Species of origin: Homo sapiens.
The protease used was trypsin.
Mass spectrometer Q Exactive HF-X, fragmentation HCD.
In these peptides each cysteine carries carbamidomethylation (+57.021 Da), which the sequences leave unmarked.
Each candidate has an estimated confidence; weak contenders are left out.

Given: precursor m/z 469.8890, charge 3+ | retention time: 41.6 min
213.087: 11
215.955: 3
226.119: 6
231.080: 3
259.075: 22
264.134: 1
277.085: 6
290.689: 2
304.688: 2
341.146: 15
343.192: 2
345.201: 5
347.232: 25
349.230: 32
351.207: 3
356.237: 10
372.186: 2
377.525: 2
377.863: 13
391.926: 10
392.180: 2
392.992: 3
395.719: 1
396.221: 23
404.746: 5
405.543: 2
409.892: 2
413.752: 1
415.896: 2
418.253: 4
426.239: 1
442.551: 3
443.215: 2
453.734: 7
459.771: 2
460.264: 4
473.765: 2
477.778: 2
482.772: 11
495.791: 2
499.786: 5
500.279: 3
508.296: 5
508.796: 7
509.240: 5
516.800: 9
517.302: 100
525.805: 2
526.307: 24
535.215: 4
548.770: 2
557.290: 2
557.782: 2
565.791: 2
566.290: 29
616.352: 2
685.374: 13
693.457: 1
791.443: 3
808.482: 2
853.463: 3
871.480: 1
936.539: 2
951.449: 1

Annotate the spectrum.
349.230: y(3) +PAR(+6) | 396.221: y(6)^2+ +LR(+6)S(ph) | 453.734: y(7)^2+ +D | 566.290: y(9)^2+ +PQ | 377.863: y(9)^3+ | 277.085: b(2) +EM(ox) | 418.253: y(4)-H3PO4 | 290.689: y(5)-H3PO4^2+ | 693.457: y(6)-H3PO4 | 347.232: y(6)-H3PO4^2+ | 808.482: y(7)-H3PO4 | 404.746: y(7)-H3PO4^2+ | 936.539: y(8)-H3PO4 | 517.302: y(9)-H3PO4^2+ | 557.290: y(9)-H2O^2+ | 557.782: y(9)-NH3^2+ | 213.087: b(2)-CH4SO | 259.075: b(2)-H2O | 226.119: int. PQ | 341.146: int. PQD | 443.215: int. LR(+6)S(ph) | 616.352: int. PQDLR(+6)

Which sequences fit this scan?
  EM(ox)PQDLR(+6)S(ph)PAR(+6) - secure, 99%